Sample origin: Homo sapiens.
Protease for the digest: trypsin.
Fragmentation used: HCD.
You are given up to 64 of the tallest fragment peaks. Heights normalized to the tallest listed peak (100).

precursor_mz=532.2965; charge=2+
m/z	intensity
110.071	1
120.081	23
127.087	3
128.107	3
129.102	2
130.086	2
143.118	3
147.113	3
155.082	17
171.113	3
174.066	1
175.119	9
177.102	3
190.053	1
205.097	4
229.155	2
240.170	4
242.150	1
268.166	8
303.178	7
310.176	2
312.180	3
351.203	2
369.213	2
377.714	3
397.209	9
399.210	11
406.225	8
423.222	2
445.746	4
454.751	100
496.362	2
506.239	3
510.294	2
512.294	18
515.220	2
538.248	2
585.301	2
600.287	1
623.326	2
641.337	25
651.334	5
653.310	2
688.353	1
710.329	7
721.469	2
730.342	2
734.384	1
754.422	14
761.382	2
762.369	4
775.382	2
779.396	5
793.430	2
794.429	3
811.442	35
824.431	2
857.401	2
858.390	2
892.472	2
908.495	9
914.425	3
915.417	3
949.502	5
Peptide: [Acetyl]-LPGLELSHR
Assignment confidence: 0.99
Other contenders: -
Modifications: acetylation on the N-terminus
Molecular formula: C47H78N14O14
Calculated monoisotopic mass: 1062.5822 Da
Error: -3.5 ppm
Intensity explained: 70%
Taxon: Homo sapiens
Residues the ladder does not order: none
Assigned peaks: 110.071 (immonium H); 127.087 (internal PG-CO); 128.107 (a1); 143.118 (internal GL-CO); 155.082 (internal PG); 171.113 (internal GL); 175.119 (y1); 268.166 (internal PGL); 310.176 (b3); 312.180 (y2); 377.714 (y6^2+); 397.209 (internal PGLE); 399.210 (y3); 406.225 (y7^2+); 445.746 (y8-H2O^2+); 454.751 (y8^2+); 510.294 (internal PGLEL); 512.294 (y4); 623.326 (y5-H2O); 641.337 (y5); 754.422 (y6); 793.430 (y7-H2O); 811.442 (y7); 908.495 (y8)